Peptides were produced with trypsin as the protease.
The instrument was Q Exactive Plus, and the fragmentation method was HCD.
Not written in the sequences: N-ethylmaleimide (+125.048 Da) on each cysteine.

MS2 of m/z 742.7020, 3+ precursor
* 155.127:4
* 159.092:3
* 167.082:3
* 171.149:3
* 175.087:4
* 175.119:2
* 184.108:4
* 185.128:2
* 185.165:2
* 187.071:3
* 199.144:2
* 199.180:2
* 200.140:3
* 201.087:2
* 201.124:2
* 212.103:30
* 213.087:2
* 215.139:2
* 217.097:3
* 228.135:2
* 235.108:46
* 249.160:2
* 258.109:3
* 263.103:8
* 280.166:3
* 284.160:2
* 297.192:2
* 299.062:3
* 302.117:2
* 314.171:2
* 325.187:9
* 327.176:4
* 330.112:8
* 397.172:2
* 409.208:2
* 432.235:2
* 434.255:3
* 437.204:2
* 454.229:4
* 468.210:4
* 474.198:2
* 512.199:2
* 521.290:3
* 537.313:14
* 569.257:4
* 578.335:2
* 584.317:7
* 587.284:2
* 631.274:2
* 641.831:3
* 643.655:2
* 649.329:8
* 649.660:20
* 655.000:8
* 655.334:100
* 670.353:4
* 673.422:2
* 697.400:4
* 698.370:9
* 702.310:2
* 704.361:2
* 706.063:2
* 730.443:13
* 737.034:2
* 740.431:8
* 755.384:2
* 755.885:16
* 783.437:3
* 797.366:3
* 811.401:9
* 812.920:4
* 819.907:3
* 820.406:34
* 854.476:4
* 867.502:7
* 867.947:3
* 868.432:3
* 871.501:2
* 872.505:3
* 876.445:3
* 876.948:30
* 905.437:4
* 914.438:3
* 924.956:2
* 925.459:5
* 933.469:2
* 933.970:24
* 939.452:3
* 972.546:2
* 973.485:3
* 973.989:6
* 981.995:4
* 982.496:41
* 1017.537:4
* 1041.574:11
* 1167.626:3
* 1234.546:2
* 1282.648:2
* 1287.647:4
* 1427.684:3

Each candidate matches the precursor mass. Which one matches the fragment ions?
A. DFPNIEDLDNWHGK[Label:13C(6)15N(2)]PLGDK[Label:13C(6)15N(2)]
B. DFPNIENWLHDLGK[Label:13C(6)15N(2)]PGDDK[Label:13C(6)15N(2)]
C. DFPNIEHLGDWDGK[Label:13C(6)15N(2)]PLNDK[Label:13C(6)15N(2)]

A = DFPNIEDLDNWHGK[Label:13C(6)15N(2)]PLGDK[Label:13C(6)15N(2)].

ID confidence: 99%
What each peak is: 155.127 y1, 159.092 imm. W, 184.108 internal-PN-CO, 200.140 internal-NI-CO, 212.103 internal-PN, 228.135 internal-NI, 235.108 a2, 263.103 b2, 325.187 internal-PNI, 327.176 y3, 434.255 y8++, 454.229 internal-PNIE, 474.198 b4, 537.313 y5, 569.257 internal-PNIED, 584.317 y10++, 587.284 b5, 641.831 y11++, 655.334 y17+++, 673.422 y6, 698.370 y12++, 704.361 y18+++, 730.443 y7, 755.885 y13++, 811.401 y14-H2O++, 820.406 y14++, 867.502 y8, 867.947 y15-H2O++, 868.432 y15-NH3++, 876.948 y15++, 924.956 y16-H2O++, 925.459 y16-NH3++, 933.970 y16++, 973.485 y17-H2O++, 973.989 y17-NH3++, 982.496 y17++, 1167.626 y10, 1282.648 y11